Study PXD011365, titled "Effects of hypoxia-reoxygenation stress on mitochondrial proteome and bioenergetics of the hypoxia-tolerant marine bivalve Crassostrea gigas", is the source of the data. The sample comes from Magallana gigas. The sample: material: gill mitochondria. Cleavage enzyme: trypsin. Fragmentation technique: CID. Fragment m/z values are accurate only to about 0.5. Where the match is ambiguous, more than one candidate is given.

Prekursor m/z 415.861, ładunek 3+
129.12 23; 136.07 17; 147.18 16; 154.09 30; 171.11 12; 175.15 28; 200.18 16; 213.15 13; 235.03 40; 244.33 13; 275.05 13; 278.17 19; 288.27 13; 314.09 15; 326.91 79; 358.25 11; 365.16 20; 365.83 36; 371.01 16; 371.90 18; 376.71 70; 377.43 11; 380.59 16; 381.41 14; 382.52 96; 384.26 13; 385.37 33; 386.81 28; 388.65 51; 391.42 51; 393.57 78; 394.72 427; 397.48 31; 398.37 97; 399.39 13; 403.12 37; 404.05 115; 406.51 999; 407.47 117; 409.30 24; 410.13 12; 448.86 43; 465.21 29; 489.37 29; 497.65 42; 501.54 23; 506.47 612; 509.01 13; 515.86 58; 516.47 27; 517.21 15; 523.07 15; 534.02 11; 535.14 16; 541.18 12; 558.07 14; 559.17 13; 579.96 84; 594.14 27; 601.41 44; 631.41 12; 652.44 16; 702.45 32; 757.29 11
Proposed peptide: SM(ox)DDEYIKTK - near certain
Elemental formula: C52H84N12O21S
Matched intensity: 28%
Backbone bonds with an ion: 6 of 9
Neutral mass: 1244.561 Da
Order not shown by the fragments: I7-K10
Labelled peaks:
y4	489.37
y5++	326.91
y6++	391.42
y7++	448.86
y8++	506.47
y9++	579.96
b2	235.03
b4	465.21
b5	594.14
y1-H2O	129.12
y6-H2O++	382.52